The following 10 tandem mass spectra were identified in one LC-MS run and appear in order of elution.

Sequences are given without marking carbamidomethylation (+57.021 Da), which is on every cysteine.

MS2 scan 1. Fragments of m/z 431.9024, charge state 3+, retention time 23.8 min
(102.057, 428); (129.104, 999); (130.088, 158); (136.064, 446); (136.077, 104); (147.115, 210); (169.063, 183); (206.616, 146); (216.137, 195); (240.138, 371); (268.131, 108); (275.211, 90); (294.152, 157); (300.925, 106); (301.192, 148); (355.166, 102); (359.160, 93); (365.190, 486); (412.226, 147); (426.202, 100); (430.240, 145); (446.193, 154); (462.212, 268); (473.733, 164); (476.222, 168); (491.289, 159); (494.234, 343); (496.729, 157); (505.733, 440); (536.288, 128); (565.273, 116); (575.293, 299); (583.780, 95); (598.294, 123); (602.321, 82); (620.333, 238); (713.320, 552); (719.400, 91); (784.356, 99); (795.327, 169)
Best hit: KM[Oxidation]DALVESEKK - very high
Theoretical neutral mass: 1292.6646 Da; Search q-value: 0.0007; Order not fixed by the main ion series: K1-A4, S8-E9
Fragment annotation: 147.12 -> y1; 275.21 -> y2; 491.29 -> y4; 620.33 -> y5; 719.40 -> y6; 462.21 -> b4; 575.29 -> b5; 129.10 -> y1-H2O; 130.09 -> y1-NH3; 602.32 -> y5-H2O; 102.06 -> immonium E
Probably mixed in: EGVSKDDAEAM[Oxidation]K [z=3] - 294.15 -> y2; 365.19 -> y3; 494.23 -> y4; 565.27 -> y5; 795.33 -> y7

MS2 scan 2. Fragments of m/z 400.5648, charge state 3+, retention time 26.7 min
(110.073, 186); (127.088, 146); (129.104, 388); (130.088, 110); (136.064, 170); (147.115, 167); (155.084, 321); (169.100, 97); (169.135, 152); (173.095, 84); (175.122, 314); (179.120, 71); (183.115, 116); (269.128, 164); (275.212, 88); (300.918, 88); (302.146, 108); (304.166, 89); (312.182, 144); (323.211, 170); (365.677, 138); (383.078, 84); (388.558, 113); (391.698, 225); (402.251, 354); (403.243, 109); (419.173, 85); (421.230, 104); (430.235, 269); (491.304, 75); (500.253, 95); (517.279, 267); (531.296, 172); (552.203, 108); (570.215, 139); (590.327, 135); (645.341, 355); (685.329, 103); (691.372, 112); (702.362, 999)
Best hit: QVIPATGEEKK - high
Theoretical neutral mass: 1198.6558 Da; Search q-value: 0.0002; Order not fixed by the main ion series: Q1-I3, P4-A5, T6-E9
Fragment annotation: 147.12 -> y1; 275.21 -> y2; 691.37 -> y6; 430.24 -> y8++; 130.09 -> y1-NH3; 421.23 -> y8-H2O++; 323.21 -> b3-H2O; 491.30 -> b5-H2O

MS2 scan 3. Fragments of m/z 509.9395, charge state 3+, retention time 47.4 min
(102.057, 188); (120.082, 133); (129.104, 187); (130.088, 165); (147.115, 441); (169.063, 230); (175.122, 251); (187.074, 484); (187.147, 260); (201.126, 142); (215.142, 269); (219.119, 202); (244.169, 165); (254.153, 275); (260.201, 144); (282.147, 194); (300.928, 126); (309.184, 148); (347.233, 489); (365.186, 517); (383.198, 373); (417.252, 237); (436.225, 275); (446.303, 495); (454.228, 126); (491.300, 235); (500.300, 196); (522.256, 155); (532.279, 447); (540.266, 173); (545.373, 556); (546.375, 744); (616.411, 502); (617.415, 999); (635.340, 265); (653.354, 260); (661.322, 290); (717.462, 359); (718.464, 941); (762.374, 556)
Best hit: MGHITILTEDIER - very high
Theoretical neutral mass: 1526.7763 Da; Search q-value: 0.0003; Order not fixed by the main ion series: M1-T5, I11-E12
Fragment annotation: 175.12 -> y1; 417.25 -> y3; 532.28 -> y4; 661.32 -> y5; 762.37 -> y6; 540.27 -> b5; 653.35 -> b6; 522.26 -> b5-H2O; 635.34 -> b6-H2O; 102.06 -> immonium E
Probably mixed in: EGLTAVVSIK [z=2] - 147.12 -> y1; 187.07 -> b2; 260.20 -> y2; 347.23 -> y3; 446.30 -> y4; 545.37 -> y5; 616.41 -> y6; 717.46 -> y7

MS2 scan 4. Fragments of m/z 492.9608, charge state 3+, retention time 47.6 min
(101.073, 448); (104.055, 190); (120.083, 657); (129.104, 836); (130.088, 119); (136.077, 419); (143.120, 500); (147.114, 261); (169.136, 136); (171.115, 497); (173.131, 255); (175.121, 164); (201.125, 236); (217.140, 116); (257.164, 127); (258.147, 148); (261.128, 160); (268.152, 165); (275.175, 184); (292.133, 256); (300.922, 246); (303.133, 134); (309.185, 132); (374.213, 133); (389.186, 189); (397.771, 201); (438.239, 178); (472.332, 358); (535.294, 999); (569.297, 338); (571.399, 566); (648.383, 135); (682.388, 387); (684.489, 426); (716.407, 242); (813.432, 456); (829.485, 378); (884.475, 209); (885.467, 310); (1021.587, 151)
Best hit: IDVKPYIIPYQK - very high
Theoretical neutral mass: 1475.8388 Da; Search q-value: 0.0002; Order not fixed by the main ion series: D2-K4, P5-Y6
Fragment annotation: 147.11 -> y1; 275.18 -> y2; 438.24 -> y3; 535.29 -> y4; 268.15 -> y4++; 648.38 -> y5; 1021.59 -> y8; 682.39 -> y11++; 716.41 -> b6; 829.49 -> b7; 129.10 -> y1-H2O; 130.09 -> y1-NH3; 257.16 -> y2-H2O; 258.15 -> y2-NH3; 201.13 -> a2; 374.21 -> int(PYI); 389.19 -> int(PYQ); 101.07 -> immonium Q; 136.08 -> immonium Y
Probably mixed in: SSQLVAIIR [z=2] - 175.12 -> y1; 303.13 -> b3; 472.33 -> y4; 571.40 -> y5; 684.49 -> y6

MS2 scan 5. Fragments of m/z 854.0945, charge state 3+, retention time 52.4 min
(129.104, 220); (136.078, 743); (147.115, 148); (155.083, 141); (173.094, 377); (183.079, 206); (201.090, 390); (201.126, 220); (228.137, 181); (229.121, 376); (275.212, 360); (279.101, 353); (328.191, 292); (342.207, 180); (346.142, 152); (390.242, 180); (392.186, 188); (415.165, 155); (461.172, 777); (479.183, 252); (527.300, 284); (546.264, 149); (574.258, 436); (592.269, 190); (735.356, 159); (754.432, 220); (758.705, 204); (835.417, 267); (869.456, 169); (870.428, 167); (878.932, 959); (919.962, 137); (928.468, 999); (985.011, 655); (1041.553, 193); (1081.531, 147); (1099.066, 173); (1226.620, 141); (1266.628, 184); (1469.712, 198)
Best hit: EAYDLLVSSINEDELDNIHDKK - very high
Theoretical neutral mass: 2559.2340 Da; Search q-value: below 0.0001; Order not fixed by the main ion series: E1-A2, S9-I10, N11-E12, D13-L15, N17-I18
Fragment annotation: 147.12 -> y1; 275.21 -> y2; 390.24 -> y3; 527.30 -> y4; 754.43 -> y6; 869.46 -> y7; 1226.62 -> y10; 1469.71 -> y12; 735.36 -> y12++; 835.42 -> y14++; 878.93 -> y15++; 928.47 -> y16++; 985.01 -> y17++; 1041.55 -> y18++; 1099.07 -> y19++; 201.09 -> b2; 479.18 -> b4; 592.27 -> b5; 129.10 -> y1-H2O; 919.96 -> y16-NH3++; 183.08 -> b2-H2O; 346.14 -> b3-H2O; 461.17 -> b4-H2O; 574.26 -> b5-H2O; 173.09 -> a2; 201.13 -> int(SI); 228.14 -> int(IN); 229.12 -> int(DL); 279.10 -> int(YD); 342.21 -> int(DLL); 392.19 -> int(YDL); 136.08 -> immonium Y

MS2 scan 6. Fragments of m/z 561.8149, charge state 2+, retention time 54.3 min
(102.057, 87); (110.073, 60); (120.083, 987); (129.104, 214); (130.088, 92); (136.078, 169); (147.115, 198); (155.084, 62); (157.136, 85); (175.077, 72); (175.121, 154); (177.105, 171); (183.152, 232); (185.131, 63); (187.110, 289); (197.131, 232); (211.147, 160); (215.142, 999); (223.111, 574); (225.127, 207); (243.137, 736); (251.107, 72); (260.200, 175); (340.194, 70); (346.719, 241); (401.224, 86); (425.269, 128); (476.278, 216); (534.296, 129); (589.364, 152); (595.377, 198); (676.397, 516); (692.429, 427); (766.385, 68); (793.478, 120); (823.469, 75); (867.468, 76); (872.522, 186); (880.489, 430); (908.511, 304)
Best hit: ELGFSLSEIK - very high
Theoretical neutral mass: 1121.5968 Da; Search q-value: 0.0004; Order not fixed by the main ion series: E1-L2, S7-E8
Fragment annotation: 147.12 -> y1; 260.20 -> y2; 476.28 -> y4; 589.36 -> y5; 676.40 -> y6; 823.47 -> y7; 880.49 -> y8; 243.14 -> b2; 129.10 -> y1-H2O; 130.09 -> y1-NH3; 225.13 -> b2-H2O; 102.06 -> a1; 215.14 -> a2; 120.08 -> immonium F

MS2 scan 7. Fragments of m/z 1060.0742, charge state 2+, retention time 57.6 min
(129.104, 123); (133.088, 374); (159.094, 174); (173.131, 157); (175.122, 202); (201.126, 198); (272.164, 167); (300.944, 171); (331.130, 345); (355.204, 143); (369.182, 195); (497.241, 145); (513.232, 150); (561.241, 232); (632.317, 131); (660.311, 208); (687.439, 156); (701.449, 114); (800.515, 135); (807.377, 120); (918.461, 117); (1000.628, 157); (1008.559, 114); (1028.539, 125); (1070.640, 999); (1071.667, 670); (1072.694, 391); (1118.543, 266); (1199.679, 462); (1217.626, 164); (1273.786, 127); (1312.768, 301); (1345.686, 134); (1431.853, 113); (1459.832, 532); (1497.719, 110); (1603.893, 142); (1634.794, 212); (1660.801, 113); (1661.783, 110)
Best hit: VAAM[Oxidation]DGVFIEPGSAASLAGVIK - high
Theoretical neutral mass: 2118.1031 Da; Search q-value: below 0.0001; Order not fixed by the main ion series: V1-G6, P11-K22
Fragment annotation: 1070.64 -> y12; 1199.68 -> y13; 1312.77 -> y14; 1459.83 -> y15; 561.24 -> b6; 660.31 -> b7; 807.38 -> b8; 129.10 -> y1-H2O; 497.24 -> b6-CH4SO; 632.32 -> a7; 272.16 -> int(ASL)

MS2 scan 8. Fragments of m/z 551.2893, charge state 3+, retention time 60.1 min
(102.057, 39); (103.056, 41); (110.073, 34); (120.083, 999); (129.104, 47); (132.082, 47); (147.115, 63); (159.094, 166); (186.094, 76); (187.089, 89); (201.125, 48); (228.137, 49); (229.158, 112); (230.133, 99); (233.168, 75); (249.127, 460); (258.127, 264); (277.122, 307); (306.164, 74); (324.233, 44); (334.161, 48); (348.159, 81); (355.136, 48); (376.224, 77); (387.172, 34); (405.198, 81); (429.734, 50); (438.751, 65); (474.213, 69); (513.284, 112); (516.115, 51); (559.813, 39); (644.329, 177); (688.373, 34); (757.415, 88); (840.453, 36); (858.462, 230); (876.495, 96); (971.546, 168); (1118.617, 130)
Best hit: FEAWFLTIMHTQK - very high
Theoretical neutral mass: 1650.8228 Da; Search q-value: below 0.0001; Order not fixed by the main ion series: F1-E2, T11-Q12
Fragment annotation: 147.12 -> y1; 376.22 -> y3; 513.28 -> y4; 644.33 -> y5; 757.42 -> y6; 858.46 -> y7; 429.73 -> y7++; 971.55 -> y8; 1118.62 -> y9; 559.81 -> y9++; 688.37 -> y11++; 277.12 -> b2; 348.16 -> b3; 129.10 -> y1-H2O; 840.45 -> y7-H2O; 249.13 -> a2; 230.13 -> int(AW-CO); 258.13 -> int(AW); 306.16 -> int(WF-CO); 334.16 -> int(WF); 387.17 -> int(EAW); 405.20 -> int(AWF); 102.06 -> immonium E; 110.07 -> immonium H; 120.08 -> immonium F; 159.09 -> immonium W

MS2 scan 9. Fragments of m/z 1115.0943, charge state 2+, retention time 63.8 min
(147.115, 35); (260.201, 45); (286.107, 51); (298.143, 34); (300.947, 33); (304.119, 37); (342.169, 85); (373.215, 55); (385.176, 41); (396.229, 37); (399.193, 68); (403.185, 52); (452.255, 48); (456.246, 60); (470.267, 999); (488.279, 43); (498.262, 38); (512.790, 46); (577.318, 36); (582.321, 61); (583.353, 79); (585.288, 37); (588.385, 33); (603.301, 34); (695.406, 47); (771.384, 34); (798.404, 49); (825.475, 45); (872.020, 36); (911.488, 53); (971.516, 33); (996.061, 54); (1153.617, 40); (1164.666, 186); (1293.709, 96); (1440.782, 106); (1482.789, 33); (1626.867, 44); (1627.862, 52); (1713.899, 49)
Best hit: VSESLSWFEPEILEIPPEK - high
Theoretical neutral mass: 2228.1253 Da; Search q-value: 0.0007; Order not fixed by the main ion series: V1-S4, P10-I12, L13-E14, P17-E18
Fragment annotation: 147.12 -> y1; 373.22 -> y3; 470.27 -> y4; 583.35 -> y5; 825.48 -> y7; 1164.67 -> y10; 1293.71 -> y11; 1440.78 -> y12; 1626.87 -> y13; 1713.90 -> y14; 403.19 -> b4; 603.30 -> b6; 452.26 -> y4-H2O; 298.14 -> b3-H2O; 385.18 -> b4-H2O; 498.26 -> b5-H2O; 771.38 -> b7-H2O; 286.11 -> int(SES-H2O); 304.12 -> int(SES); 582.32 -> int(PEILE); 695.41 -> int(PEILEI); 1627.86 -> y13 M+1

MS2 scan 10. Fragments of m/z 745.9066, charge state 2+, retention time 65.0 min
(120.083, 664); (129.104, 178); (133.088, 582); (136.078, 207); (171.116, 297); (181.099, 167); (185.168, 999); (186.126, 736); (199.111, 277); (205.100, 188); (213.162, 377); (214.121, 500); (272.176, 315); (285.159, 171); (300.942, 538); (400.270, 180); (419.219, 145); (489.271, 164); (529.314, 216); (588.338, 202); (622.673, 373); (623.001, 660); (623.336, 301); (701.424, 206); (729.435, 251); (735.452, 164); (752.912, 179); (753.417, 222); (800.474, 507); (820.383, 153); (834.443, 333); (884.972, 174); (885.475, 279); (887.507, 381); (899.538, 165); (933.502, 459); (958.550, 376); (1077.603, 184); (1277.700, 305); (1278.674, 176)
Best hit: NVAEDGGIALFVGTK - high
Theoretical neutral mass: 1489.7777 Da; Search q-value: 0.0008; Order not fixed by the main ion series: N1-V2, D5-I8, A9-K15
Fragment annotation: 735.45 -> y7; 1077.60 -> y11; 214.12 -> b2; 285.16 -> b3; 129.10 -> y1-H2O; 186.13 -> a2; 120.08 -> immonium F

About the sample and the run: Sample conditions: material: bacterial cells; medium: meat simulation medium; time: exponential growth phase. Proteolysis was carried out with trypsin. The instrument in this experiment was Q Exactive HF-X; ions were fragmented by HCD.